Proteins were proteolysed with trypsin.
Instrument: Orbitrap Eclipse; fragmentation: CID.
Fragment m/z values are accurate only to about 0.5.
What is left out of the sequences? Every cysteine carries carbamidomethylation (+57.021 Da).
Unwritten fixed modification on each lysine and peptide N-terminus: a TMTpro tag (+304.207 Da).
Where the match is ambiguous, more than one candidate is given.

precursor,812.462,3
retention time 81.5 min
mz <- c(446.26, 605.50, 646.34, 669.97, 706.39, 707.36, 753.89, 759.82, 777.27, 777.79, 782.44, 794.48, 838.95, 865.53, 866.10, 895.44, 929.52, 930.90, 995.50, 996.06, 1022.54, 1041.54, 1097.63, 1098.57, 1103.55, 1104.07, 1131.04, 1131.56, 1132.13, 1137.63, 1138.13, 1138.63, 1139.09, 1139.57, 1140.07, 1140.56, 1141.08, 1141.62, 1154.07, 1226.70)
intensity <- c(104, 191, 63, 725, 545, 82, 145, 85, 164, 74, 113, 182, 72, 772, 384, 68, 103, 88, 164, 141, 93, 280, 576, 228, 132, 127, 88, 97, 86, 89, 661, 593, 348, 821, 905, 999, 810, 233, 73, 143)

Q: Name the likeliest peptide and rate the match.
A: {"SAAGDAKEPAGLLAELSAR": "firm, 99%"}

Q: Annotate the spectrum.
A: 446.26 = y4, 646.34 = y6, 929.52 = y9, 1097.63 = y11, 1226.70 = y12, 865.53 = y14++, 1022.54 = y18++, 706.39 = b5, 777.27 = b6, 669.97 = b8++, 753.89 = b10++, 782.44 = b11++, 838.95 = b12++, 895.44 = b13++, 930.90 = b14++, 995.50 = b15++, 1131.56 = b18++, 605.50 = b7++ or y12-NH3++, 707.36 = b5 isotope, 1098.57 = y11 isotope

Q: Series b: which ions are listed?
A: b5, b6, b8, b10, b11, b12, b13, b14, b15 and b18.

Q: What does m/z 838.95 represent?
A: The identity of the m/z 838.95 peak is b12++: the first 12 residues (SAAGDAKEPAGL), charge 2+.